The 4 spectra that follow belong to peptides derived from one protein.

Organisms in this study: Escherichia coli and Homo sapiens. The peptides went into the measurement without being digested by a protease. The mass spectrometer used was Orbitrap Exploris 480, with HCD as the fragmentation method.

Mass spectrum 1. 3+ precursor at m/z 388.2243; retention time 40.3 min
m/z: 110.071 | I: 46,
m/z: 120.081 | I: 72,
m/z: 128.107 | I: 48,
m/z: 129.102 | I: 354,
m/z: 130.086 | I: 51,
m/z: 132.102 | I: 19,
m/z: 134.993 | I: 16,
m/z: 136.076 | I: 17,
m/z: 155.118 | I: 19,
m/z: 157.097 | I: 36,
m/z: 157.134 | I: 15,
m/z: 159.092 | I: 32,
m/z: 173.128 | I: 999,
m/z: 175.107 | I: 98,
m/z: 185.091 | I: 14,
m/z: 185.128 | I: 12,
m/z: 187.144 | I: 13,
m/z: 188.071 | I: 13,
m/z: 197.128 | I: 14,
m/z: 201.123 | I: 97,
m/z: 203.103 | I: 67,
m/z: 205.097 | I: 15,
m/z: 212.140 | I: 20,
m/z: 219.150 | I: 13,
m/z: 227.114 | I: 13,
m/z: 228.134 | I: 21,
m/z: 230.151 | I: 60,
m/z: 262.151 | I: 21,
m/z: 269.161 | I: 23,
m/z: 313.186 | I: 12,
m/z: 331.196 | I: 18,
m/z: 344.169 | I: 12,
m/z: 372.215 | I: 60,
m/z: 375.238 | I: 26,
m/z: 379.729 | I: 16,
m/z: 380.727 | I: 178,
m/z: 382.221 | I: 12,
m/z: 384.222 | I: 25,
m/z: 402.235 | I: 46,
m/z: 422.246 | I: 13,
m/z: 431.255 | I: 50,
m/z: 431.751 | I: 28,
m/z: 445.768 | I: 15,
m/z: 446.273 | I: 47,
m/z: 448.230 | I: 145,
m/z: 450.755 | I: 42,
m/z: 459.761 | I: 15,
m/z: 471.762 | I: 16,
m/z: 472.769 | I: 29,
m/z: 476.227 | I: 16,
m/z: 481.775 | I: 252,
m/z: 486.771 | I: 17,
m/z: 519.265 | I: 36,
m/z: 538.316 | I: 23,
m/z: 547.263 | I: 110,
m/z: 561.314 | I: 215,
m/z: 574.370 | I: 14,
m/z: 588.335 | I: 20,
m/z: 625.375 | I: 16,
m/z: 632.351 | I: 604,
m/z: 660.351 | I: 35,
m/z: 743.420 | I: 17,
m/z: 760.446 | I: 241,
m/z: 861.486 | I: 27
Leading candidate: SITTKAISRW
Match confidence: almost certain
Lower-ranked matches: -
Peak assignments:
157.134  int AI-CO
159.092  W immonium
173.128  a2
175.107  int TT-CO
185.091  int TT-H2O
185.128  int AI
201.123  b2
203.103  int TT
205.097  y1
212.140  int TK-H2O
230.151  int TK
313.186  int TTK-H2O
331.196  int TTK
344.169  y2-NH3
372.215  y6-NH3^2+
380.727  y6^2+
382.221  precursor-H2O^3+
402.235  int TTKA
422.246  y7-H2O^2+
431.255  y7^2+
448.230  y3
472.769  y8-H2O^2+
481.775  y8^2+
538.316  y9^2+
561.314  y4
632.351  y5
743.420  y6-NH3
760.446  y6
861.486  y7

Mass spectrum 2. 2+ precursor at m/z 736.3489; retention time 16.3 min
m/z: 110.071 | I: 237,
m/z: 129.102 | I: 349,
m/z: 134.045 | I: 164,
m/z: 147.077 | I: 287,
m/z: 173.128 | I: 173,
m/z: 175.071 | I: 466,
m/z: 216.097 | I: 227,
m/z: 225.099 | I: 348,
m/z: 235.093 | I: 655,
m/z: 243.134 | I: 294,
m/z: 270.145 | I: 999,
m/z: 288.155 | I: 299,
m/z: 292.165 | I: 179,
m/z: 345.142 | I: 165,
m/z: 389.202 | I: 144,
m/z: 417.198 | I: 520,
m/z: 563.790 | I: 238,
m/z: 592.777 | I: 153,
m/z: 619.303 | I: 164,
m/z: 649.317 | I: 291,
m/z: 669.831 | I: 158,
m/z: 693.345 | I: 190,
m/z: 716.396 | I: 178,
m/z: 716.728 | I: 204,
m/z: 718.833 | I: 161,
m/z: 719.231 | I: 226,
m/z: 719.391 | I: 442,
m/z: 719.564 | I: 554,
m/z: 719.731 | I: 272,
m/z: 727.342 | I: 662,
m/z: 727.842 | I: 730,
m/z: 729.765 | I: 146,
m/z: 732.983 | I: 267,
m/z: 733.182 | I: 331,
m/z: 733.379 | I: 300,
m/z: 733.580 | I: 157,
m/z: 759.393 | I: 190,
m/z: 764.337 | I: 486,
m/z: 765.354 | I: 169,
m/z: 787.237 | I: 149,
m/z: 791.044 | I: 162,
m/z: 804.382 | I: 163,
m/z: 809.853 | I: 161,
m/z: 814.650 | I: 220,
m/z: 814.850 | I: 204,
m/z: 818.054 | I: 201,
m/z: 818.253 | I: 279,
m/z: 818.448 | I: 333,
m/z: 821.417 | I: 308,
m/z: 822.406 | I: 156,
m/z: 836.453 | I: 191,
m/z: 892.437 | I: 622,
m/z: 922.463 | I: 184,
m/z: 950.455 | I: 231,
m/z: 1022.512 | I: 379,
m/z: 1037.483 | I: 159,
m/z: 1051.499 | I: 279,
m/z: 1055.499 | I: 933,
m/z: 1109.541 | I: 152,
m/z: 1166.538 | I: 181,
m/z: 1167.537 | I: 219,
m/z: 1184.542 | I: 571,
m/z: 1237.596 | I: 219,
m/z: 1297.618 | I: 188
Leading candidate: SSLEYKKGESQTD
Match confidence: almost certain
Lower-ranked matches: -
Peak assignments:
134.045  y1
147.077  a2
175.071  b2
216.097  int SQ
235.093  y2
243.134  int LE
270.145  b3-H2O
288.155  b3
292.165  int YK
345.142  y3-H2O
389.202  a4
417.198  b4
592.777  y10^2+
619.303  b11^2+
649.317  y11^2+
669.831  b12^2+
727.342  precursor-H2O^2+
727.842  precursor-NH3^2+
764.337  y7
818.448  b7-H2O
836.453  b7
892.437  y8
1022.512  b9
1037.483  y9-H2O
1055.499  y9
1109.541  b10
1166.538  y10-H2O
1167.537  y10-H2O 13C
1184.542  y10
1237.596  b11
1297.618  y11

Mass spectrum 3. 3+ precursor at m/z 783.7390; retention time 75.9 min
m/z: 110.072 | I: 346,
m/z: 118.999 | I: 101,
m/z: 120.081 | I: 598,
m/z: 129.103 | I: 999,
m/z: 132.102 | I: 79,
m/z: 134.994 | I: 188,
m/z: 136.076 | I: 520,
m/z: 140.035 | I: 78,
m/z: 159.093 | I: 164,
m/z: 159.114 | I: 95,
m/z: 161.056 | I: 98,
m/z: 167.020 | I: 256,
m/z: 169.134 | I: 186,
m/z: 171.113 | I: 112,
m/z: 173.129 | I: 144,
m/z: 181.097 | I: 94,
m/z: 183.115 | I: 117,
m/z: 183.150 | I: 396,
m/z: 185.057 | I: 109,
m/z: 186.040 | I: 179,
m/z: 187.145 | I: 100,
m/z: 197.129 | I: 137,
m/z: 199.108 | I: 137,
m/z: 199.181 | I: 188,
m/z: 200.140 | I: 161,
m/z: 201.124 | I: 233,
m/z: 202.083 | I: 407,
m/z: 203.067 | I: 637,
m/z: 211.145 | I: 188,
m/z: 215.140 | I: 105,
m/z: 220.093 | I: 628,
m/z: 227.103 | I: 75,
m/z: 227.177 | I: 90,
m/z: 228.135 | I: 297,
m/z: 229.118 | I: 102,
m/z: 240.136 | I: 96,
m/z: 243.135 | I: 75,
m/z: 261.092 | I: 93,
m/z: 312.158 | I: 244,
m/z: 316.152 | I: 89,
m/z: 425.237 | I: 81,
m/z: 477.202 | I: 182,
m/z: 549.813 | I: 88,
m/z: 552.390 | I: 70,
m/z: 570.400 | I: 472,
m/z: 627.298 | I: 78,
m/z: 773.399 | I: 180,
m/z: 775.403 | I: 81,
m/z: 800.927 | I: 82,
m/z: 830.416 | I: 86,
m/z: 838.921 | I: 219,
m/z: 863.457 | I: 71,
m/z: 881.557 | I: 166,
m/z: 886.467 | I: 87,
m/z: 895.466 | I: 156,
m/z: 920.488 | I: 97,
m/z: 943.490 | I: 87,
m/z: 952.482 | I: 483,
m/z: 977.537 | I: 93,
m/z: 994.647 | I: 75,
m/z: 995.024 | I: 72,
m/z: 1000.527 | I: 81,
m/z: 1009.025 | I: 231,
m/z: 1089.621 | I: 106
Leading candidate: KKISIPVDISDSDM(ox)MLNIINS
Match confidence: highly likely
Lower-ranked matches: -
Peak assignments:
129.103  b2^2+
169.134  int PV-CO
173.129  int IS-CO
183.115  int IS-H2O
183.150  int IP-CO
197.129  int PV
199.181  int II-CO
200.140  int LN-CO
201.124  int IS
202.083  y2-H2O
203.067  y2-NH3
211.145  int IP
220.093  y2
227.177  int II
228.135  int LN
229.118  int DI
312.158  int PVD
316.152  y3-NH3
552.390  b5-H2O
570.400  b5
627.298  int PVDISD
773.399  b14^2+
838.921  b15^2+
881.557  b8
895.466  b16^2+
952.482  b17^2+
1009.025  b18^2+

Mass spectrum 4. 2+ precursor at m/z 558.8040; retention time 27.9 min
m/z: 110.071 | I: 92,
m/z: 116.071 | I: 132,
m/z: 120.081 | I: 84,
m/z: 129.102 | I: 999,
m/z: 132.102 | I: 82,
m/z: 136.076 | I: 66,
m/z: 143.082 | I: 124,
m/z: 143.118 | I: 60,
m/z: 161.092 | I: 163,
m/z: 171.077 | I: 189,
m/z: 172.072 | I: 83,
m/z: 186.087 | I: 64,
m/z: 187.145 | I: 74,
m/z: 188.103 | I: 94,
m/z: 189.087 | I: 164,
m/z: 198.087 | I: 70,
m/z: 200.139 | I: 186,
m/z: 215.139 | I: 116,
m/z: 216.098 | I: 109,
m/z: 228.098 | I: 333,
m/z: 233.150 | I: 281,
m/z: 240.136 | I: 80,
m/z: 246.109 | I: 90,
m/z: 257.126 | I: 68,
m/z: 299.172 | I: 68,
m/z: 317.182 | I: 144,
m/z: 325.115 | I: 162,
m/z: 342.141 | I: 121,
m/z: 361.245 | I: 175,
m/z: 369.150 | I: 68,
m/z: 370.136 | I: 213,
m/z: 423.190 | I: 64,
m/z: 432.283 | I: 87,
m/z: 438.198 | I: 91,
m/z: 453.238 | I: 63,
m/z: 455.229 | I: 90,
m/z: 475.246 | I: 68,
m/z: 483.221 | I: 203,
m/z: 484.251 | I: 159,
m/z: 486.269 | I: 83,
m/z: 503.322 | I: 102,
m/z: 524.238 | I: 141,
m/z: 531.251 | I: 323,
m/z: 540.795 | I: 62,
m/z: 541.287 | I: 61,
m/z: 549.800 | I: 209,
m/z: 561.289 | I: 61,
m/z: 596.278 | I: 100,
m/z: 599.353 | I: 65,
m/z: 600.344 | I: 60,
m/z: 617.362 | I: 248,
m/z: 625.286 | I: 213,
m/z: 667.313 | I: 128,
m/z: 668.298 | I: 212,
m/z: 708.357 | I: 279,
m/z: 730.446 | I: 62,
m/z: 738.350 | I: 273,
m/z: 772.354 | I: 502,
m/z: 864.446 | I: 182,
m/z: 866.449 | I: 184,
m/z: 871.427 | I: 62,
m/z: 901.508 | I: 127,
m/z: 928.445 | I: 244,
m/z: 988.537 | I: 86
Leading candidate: QSGNINAAKTI
Match confidence: almost certain
Lower-ranked matches: -
Peak assignments:
132.102  y1
188.103  a2
198.087  b2-H2O
215.139  y2-H2O
216.098  b2
233.150  y2
257.126  int NAA
299.172  int INA
361.245  y3
369.150  b4-H2O
370.136  b4-NH3
432.283  y4
483.221  b5-NH3
484.251  b10-H2O^2+
503.322  y5
549.800  precursor-H2O^2+
596.278  b6-H2O
599.353  y6-H2O
617.362  y6
667.313  b7-H2O
668.298  b7-NH3
730.446  y7
738.350  b8-H2O
866.449  b9-H2O
901.508  y9
988.537  y10

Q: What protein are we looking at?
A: T-complex protein 1 subunit gamma (CCT3, P49368, Homo sapiens).

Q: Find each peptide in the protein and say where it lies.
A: QSGNINAAKTI (23-33), KKISIPVDISDSDMMLNIINS (138-158), SITTKAISRW (159-168), SSLEYKKGESQTD (243-255).

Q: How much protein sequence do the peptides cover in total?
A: 55 of 545 residues, which is 10%.